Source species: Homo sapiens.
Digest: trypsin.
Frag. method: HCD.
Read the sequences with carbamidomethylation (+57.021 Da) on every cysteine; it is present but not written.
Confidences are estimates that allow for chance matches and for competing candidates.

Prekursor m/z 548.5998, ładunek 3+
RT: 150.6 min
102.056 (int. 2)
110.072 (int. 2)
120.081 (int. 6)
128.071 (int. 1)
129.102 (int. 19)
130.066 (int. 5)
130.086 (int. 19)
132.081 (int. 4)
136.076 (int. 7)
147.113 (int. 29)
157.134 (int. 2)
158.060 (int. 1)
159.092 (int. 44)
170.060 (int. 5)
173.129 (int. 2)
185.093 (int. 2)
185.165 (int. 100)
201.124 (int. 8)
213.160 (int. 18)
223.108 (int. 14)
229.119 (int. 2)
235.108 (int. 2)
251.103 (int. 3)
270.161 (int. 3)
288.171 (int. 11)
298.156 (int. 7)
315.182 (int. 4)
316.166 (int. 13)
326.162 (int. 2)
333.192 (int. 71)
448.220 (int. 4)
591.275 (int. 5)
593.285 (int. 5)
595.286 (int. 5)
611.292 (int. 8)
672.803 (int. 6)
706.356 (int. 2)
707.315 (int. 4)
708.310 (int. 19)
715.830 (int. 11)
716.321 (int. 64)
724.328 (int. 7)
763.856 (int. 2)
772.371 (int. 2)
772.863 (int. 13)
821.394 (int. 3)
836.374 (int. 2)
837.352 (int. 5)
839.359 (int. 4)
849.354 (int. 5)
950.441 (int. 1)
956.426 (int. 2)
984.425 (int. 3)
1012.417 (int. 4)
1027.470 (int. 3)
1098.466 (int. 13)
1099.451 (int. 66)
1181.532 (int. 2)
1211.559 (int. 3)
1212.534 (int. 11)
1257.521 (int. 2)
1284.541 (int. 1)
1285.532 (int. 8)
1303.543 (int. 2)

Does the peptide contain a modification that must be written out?
Yes, namely deamidation on N7.

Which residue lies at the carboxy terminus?
Residue: lysine (K).

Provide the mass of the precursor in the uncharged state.
The expression (m/z − 1.00728) × 3 evaluates to 1642.778 Da.

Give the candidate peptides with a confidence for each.
- VISYWRN[+0.9840]EFDWK | 99%

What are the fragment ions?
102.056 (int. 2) immonium E
110.072 (int. 2) unknown
120.081 (int. 6) immonium F
128.071 (int. 1) unknown
129.102 (int. 19) y1-H2O
130.066 (int. 5) unknown
130.086 (int. 19) y1-NH3
132.081 (int. 4) unknown
136.076 (int. 7) immonium Y
147.113 (int. 29) y1
157.134 (int. 2) unknown
158.060 (int. 1) unknown
159.092 (int. 44) immonium W
170.060 (int. 5) unknown
173.129 (int. 2) int. IS-CO
185.093 (int. 2) unknown
185.165 (int. 100) a2
201.124 (int. 8) int. IS
213.160 (int. 18) b2
223.108 (int. 14) int. SY-CO
229.119 (int. 2) unknown
235.108 (int. 2) unknown
251.103 (int. 3) int. SY
270.161 (int. 3) unknown
288.171 (int. 11) unknown
298.156 (int. 7) unknown
315.182 (int. 4) y2-H2O
316.166 (int. 13) y2-NH3
326.162 (int. 2) unknown
333.192 (int. 71) y2
448.220 (int. 4) y3
591.275 (int. 5) y8²⁺
593.285 (int. 5) int. SYWR
595.286 (int. 5) y4
611.292 (int. 8) unknown
672.803 (int. 6) y9²⁺
706.356 (int. 2) unknown
707.315 (int. 4) unknown
708.310 (int. 19) unknown
715.830 (int. 11) unknown
716.321 (int. 64) y10²⁺
724.328 (int. 7) y5
763.856 (int. 2) y11-H2O²⁺
772.371 (int. 2) unknown
772.863 (int. 13) y11²⁺
821.394 (int. 3) unknown
836.374 (int. 2) unknown
837.352 (int. 5) unknown
839.359 (int. 4) y6
849.354 (int. 5) unknown
950.441 (int. 1) unknown
956.426 (int. 2) unknown
984.425 (int. 3) unknown
1012.417 (int. 4) unknown
1027.470 (int. 3) unknown
1098.466 (int. 13) unknown
1099.451 (int. 66) unknown
1181.532 (int. 2) y8
1211.559 (int. 3) unknown
1212.534 (int. 11) unknown
1257.521 (int. 2) unknown
1284.541 (int. 1) unknown
1285.532 (int. 8) unknown
1303.543 (int. 2) unknown

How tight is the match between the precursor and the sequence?
Calculated m/z 548.5999 implies an error of -0.3 ppm.

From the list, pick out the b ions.
b2.